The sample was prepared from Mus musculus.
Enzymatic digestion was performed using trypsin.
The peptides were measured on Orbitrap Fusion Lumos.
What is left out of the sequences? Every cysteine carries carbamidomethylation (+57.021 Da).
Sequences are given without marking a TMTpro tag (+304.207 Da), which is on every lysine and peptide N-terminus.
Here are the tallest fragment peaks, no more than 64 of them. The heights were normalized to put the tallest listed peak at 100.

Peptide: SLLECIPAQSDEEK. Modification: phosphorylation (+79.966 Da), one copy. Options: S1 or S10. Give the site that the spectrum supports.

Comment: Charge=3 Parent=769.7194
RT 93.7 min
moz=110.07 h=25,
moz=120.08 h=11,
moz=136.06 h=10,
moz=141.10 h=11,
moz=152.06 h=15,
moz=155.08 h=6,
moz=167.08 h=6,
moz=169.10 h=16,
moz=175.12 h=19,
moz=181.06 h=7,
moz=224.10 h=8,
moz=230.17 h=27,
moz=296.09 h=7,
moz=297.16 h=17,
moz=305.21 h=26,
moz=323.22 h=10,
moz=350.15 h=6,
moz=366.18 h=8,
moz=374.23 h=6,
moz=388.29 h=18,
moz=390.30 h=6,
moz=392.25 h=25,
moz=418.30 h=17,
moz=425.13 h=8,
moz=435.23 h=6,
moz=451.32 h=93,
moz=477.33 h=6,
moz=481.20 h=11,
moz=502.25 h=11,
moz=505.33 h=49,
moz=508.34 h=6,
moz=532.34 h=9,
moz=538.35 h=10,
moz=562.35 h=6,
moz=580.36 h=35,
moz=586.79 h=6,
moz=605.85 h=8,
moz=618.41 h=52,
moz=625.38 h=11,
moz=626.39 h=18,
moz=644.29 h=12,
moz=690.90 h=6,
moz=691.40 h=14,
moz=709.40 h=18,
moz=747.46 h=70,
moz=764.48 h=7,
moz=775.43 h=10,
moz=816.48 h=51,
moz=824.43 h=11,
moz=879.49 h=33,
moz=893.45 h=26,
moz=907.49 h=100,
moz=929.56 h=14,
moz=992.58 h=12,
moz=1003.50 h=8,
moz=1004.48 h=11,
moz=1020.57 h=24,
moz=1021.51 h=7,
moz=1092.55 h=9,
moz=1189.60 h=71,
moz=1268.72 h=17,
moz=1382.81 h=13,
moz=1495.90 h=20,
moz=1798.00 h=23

Compatible with b3 at 618.41, b4 at 747.46 and b5 at 907.49: S10. Not compatible: S1. The site is S10, that is, SLLECIPAQS[+79.9663]DEEK.

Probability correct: 99%
Annotated peaks: b5 (907.49); y1 (451.32); y8-H3PO4 (1189.60); b4 (747.46); b3 (618.41); b2 (505.33); y2 (580.36); a5 (879.49); intact tag (305.21); y5-H3PO4 (893.45); b1 (392.25); b6 (1020.57); y3 (709.40); internal PAQ (297.16); internal PA (169.10); y3-H2O (691.40); a6 (992.58); y8^2 (644.29); y4 (824.43); internal PA-CO (141.10); y7-H3PO4 (1092.55); y6-H3PO4 (1021.51); a2 (477.33); y2-H2O (562.35)